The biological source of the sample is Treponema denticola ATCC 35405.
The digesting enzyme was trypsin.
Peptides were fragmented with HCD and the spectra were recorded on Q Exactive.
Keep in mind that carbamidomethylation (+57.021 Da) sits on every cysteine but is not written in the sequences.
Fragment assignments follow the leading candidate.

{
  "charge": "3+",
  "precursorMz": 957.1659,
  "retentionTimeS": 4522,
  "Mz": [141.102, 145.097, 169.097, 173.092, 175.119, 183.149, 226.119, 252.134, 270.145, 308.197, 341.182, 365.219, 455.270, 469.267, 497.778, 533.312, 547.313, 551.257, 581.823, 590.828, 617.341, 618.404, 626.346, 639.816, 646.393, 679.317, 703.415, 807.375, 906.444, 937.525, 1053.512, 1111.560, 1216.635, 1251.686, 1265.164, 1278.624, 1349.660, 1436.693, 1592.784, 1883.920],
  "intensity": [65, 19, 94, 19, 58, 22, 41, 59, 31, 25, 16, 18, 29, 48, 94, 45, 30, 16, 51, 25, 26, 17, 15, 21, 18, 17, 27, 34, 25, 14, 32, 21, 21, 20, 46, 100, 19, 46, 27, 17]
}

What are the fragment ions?
175.119,y1 +R
551.257,y4 +FND
679.317,y5 +Q
807.375,y6 +Q
906.444,y7 +V
1053.512,y8 +F
1278.624,y10 +PQ
639.816,y10++
1349.660,y11 +A
1436.693,y12 +S
1592.784,y14 +GV
1883.920,y17 +GPH
1111.560,y21++
1216.635,y23++ +PI
1265.164,y24++ +P
173.092,b2 +AT
270.145,b3 +P
341.182,b4 +A
252.134,b3-H2O
145.097,a2
141.102,internal PA-CO
169.097,internal PA
226.119,internal PQ
308.197,internal PPI
365.219,internal PPIG
533.312,internal PAPPIG

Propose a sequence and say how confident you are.
ATPAPPIGPALGPHGVSAPQFVQQFNDR, 0.99

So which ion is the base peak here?
Identity of m/z 1278.624: y10 - the last 10 residues (PQFVQQFNDR), charge 1+.